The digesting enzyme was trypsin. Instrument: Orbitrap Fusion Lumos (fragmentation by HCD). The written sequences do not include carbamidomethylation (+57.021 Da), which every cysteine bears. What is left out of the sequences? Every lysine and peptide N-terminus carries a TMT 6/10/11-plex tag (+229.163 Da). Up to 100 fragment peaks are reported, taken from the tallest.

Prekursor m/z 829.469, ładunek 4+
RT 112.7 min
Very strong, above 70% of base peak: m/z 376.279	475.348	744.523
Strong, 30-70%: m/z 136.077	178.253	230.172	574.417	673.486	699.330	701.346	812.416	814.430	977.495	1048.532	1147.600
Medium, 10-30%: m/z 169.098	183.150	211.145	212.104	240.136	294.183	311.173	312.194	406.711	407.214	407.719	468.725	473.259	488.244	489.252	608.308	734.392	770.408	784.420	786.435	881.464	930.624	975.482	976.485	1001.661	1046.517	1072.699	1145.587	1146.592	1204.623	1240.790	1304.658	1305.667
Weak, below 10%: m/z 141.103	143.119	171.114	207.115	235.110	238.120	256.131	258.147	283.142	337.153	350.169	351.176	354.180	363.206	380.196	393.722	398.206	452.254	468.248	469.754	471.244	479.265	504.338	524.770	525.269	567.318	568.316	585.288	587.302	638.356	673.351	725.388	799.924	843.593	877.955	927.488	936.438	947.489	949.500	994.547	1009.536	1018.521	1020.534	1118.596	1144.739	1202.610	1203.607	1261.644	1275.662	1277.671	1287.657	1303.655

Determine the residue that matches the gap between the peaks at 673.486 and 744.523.
Subtraction gives 71.037, which matches the residue mass of alanine (A) (71.037).

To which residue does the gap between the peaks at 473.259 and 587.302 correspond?
Gap of 114.043 observed, consistent with residue mass 114.043 for asparagine (N).

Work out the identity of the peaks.
| m/z | ion |
|---|---|
| 136.077 | Imm-Y |
| 141.103 | PA-28 internal |
| 143.119 | AV-28 internal |
| 169.098 | PA internal |
| 171.114 | AV internal |
| 183.150 | PL-28 internal |
| 207.115 | YA-28 internal |
| 211.145 | PL internal |
| 212.104 | NP internal |
| 230.172 | tag ion |
| 235.110 | YA internal |
| 238.120 | GTP-18 internal |
| 240.136 | PAA internal |
| 256.131 | GTP internal |
| 258.147 | VGT internal |
| 283.142 | ANP internal |
| 294.183 | TPL-18 internal |
| 311.173 | PAAA internal |
| 312.194 | TPL internal |
| 354.180 | ANPA internal |
| 376.279 | y1 |
| 398.206 | PAAAS internal |
| 473.259 | b3 |
| 475.348 | y2 |
| 574.417 | y3 |
| 587.302 | b4 |
| 673.351 | a5 |
| 673.486 | y4 |
| 701.346 | b5 |
| 744.523 | y5 |
| 786.435 | a6 |
| 814.430 | b6 |
| 843.593 | y6 |
| 930.624 | y7 |
| 949.500 | a7 |
| 977.495 | b7 |
| 1001.661 | y8 |
| 1020.534 | a8 |
| 1048.532 | b8 |
| 1072.699 | y9 |
| 1147.600 | b9 |
| 1204.623 | b10 |
| 1240.790 | y11 |
| 1277.671 | a11 |
| 1287.657 | b11-18 |
| 1305.667 | b11 |

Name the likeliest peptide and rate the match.
GADNNLYAVGTPLTSSVANPAAASVAVVVK
Reliability: very high

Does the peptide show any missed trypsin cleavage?
None present.